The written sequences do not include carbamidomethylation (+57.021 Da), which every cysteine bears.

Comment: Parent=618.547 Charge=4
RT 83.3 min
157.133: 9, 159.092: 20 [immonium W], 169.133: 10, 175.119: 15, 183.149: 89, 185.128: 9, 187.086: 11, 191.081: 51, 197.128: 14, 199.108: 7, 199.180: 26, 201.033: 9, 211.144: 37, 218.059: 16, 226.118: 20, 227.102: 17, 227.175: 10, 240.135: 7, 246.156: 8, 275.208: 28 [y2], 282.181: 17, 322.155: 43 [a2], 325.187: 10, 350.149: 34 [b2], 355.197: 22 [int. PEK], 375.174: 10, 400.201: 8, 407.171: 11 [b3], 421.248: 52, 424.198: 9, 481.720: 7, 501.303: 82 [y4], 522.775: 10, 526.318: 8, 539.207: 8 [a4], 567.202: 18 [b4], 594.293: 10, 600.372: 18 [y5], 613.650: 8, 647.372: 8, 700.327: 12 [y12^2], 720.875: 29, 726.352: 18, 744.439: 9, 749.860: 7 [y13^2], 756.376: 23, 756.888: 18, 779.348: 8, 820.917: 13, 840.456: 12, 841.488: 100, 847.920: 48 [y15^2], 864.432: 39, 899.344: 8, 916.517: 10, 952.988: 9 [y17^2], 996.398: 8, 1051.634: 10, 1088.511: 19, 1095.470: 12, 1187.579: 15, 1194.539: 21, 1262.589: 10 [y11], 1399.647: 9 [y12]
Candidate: YWGCPIPVVHCDACGVVPEKK
Match probability: 0.99
Also possible: none in contention
PTMs: only the fixed ones
Calculated mass: 2470.1596 Da
Explained intensity: 30%
Bonds covered: 10 of 20
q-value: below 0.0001
From protein: Leucine--tRNA ligase (leuS, Q5LMY0)
Observed mass: 2470.159 Da
Stretches of unproven order: Y1-W2, P5-I6, P7-V8, C11-V16, P18-E19

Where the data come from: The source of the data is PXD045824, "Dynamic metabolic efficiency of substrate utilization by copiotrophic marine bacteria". Species in the dataset: Alteromonas macleodii and Ruegeria pomeroyi DSS-3. The sample: strain: DSS-3; material: cells; medium: glucose + acetate. The enzyme used for digestion was trypsin. The measurements were made on Orbitrap Fusion.